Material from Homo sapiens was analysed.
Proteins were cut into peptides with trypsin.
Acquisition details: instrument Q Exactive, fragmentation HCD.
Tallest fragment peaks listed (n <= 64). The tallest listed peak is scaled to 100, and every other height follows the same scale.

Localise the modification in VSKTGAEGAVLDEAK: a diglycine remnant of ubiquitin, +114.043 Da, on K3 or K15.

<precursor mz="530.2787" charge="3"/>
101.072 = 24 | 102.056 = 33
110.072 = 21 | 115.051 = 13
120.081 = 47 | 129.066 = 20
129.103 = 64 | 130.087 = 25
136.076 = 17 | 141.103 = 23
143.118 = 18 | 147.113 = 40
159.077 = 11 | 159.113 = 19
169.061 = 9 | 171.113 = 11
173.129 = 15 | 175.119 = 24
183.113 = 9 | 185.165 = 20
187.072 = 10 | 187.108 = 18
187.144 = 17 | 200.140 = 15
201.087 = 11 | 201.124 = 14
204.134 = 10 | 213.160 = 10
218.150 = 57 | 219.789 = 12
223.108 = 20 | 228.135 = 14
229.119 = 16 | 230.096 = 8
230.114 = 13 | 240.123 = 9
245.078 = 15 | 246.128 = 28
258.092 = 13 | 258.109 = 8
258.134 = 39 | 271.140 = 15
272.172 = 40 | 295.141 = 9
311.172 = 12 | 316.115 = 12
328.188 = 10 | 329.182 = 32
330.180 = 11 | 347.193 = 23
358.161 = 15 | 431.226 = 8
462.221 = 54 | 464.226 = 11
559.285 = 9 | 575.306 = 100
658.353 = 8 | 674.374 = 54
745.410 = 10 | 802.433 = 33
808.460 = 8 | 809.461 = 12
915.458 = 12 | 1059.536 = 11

y_2 at 218.150, y_4 at 462.221 and y_5 at 575.306: consistent with K3, not with K15. Modification site K3, peptide VSK[+114.0429]TGAEGAVLDEAK.

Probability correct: 99%
Peak annotations:
147.113  y_1
218.150  y_2
347.193  y_3
462.221  y_4
575.306  y_5
674.374  y_6
745.410  y_7
802.433  y_8
1059.536  y_11
187.108  b_2
658.353  b_6
915.458  b_9
129.103  y_1-H2O
130.087  y_1-NH3
200.140  y_2-H2O
201.124  y_2-NH3
329.182  y_3-H2O
159.113  a_2
228.135  internal GAV
230.114  internal TGA
258.109  internal GAE
316.115  internal DEA
328.188  internal VLD
358.161  internal LDE
431.226  internal SK[+114.0429]T
102.056  immonium E